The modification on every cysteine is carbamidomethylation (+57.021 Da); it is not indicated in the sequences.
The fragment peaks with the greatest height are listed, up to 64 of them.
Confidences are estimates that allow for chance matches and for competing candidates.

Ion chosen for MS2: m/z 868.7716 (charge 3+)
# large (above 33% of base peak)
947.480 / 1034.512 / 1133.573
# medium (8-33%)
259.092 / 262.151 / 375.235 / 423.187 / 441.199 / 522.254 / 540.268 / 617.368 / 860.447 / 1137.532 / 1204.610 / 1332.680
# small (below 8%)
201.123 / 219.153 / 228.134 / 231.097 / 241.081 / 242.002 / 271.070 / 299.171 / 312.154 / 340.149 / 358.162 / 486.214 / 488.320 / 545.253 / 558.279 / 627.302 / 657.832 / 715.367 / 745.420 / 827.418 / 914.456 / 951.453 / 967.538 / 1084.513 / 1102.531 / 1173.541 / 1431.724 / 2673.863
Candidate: EEVTVSSLQEAVQAVSSDQELLSR
Certainty: confident, 99%
PTMs: none
Share of listed intensity explained: 81%
Bond coverage: 16 of 23
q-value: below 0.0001
Protein: NDP-glycosyltransferase YjiC (yjiC, O34539)
Protein positions: 337-360
Species: Bacillus subtilis
Residues the ladder does not order: T4-V5, S6-E10, S23-R24
Ion assignments:
m/z 1034.512: y9
m/z 947.480: y8
m/z 1133.573: y10
m/z 1204.610: y11
m/z 540.268: b5-H2O
m/z 259.092: b2
m/z 860.447: y7
m/z 262.151: y2
m/z 375.235: y3
m/z 1332.680: y12
m/z 441.199: b4-H2O
m/z 617.368: y5
m/z 558.279: b5
m/z 231.097: a2
m/z 228.134: int(VQ)
m/z 358.162: b3
m/z 241.081: b2-H2O
m/z 299.171: int(AVQ)
m/z 1431.724: y13
m/z 745.420: y6
m/z 627.302: b6-H2O
m/z 1102.531: b10
m/z 201.123: int(VT)
m/z 657.832: y12-H2O^2
m/z 340.149: b3-H2O
m/z 827.418: b8-H2O
m/z 1084.513: b10-H2O
m/z 488.320: y4

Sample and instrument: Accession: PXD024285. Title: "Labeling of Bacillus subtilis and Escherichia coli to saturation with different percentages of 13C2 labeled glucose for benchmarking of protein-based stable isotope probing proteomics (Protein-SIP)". Organisms in this study: Escherichia coli and Bacillus subtilis subsp. subtilis 6051-HGW. Sample details: strain: ATCC 6051; material: cells; medium: Bacillus minimal medium with glucose; treatment: glucose-2-13C labeling; dose: 0% 13C2 glucose (natural abundance). Digestion enzyme: trypsin. Mass spectrometer: Q Exactive Plus. Fragmentation method: HCD.